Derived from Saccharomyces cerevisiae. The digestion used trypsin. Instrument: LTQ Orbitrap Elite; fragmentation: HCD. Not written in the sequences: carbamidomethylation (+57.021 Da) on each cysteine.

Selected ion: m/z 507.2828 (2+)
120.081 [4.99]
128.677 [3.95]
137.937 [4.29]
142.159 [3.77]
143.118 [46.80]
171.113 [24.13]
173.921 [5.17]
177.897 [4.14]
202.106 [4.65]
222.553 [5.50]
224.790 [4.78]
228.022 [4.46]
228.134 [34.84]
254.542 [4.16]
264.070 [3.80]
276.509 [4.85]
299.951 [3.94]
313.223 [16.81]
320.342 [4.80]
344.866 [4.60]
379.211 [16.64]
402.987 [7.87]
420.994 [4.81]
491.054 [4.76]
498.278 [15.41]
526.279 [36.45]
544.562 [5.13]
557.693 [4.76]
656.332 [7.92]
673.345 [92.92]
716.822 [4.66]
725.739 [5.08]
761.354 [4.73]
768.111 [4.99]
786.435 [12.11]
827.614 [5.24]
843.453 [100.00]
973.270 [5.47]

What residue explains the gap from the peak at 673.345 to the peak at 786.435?
Delta = 113.090; match: leucine or isoleucine (L/I) (residue mass 113.084).

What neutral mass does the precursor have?
Using (m/z − 1.00728) × 2, the mass is 1012.551 Da.

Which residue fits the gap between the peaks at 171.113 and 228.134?
Gap: 57.021 | Match: glycine (G) | Residue mass: 57.021

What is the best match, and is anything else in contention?
GLGLFFGFR (confidence 99%)

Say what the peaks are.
{"843.45": "y7", "673.35": "y5", "143.12": "a2", "526.28": "y4", "228.13": "b3", "171.11": "b2", "379.21": "y3", "498.28": "parent-H2O 2+", "786.44": "y6", "120.08": "F immonium"}